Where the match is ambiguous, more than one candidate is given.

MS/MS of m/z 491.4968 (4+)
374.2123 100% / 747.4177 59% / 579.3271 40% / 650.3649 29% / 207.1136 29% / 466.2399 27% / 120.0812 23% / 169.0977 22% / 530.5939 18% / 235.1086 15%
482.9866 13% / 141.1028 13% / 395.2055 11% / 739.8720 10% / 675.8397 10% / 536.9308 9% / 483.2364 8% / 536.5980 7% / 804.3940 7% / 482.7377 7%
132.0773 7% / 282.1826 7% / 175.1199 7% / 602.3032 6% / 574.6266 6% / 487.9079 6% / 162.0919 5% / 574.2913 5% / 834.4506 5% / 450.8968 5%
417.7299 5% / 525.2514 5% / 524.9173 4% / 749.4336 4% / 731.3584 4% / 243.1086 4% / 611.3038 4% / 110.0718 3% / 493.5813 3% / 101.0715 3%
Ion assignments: 101.0715 imm(Q), 110.0718 imm(H), 120.0812 imm(F), 175.1199 y1, 243.1086 b2, 450.8968 y9^3, 493.5813 y10^3, 536.5980 y11^3, 536.9308 y11^3 13C, 574.2913 y12^3, 574.6266 y12^3 13C, 602.3032 y8^2, 675.8397 y9^2, 731.3584 y10-NH3^2, 739.8720 y10^2, 804.3940 y11^2
ID: NQLEQFWREEHYKR (probable)
Modifications: none | Monoisotopic mass: 1961.9496 Da | Error: +4.3 ppm | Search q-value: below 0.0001 | Protein: Threonine--tRNA ligase (thrS, A0A1M6F7E6) | Measured neutral mass: 1961.958 Da

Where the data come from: Taxon: Desulfofundulus sp. TPOSR. Conditions of this sample: strain: TPOSR (DSM 110707); genome: GCF_011393055.1; material: cells; treatment: lactate (20 mM) as electron donor; time: mid-exponential phase. Proteolysis was carried out with trypsin. Acquisition details: instrument Orbitrap Exploris 480, fragmentation HCD.